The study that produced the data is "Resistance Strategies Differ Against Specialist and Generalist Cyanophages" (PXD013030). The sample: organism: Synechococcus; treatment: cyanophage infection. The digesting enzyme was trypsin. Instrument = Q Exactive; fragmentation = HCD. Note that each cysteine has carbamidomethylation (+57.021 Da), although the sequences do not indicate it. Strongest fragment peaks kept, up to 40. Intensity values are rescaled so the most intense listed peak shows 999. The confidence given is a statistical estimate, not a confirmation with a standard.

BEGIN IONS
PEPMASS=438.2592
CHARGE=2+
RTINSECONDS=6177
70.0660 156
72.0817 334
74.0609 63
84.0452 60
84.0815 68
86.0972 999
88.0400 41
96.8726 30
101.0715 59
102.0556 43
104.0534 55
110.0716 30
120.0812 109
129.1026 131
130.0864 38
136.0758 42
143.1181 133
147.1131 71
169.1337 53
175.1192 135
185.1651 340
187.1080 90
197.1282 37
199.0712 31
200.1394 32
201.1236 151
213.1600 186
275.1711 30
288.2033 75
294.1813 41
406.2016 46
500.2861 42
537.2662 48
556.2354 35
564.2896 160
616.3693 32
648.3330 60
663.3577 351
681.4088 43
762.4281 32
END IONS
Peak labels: 72.0817 [immonium V] | 86.0972 [immonium L/I] | 120.0812 [immonium F] | 175.1192 [y1] | 185.1651 [a2] | 213.1600 [b2] | 564.2896 [y5] | 663.3577 [y6] | 762.4281 [y7]
Candidate peptides:
#1 IVVGANFR (95%)
Calculated mass: 874.5025 Da; Precursor mass error: +1.6 ppm; Intensity explained: 59%; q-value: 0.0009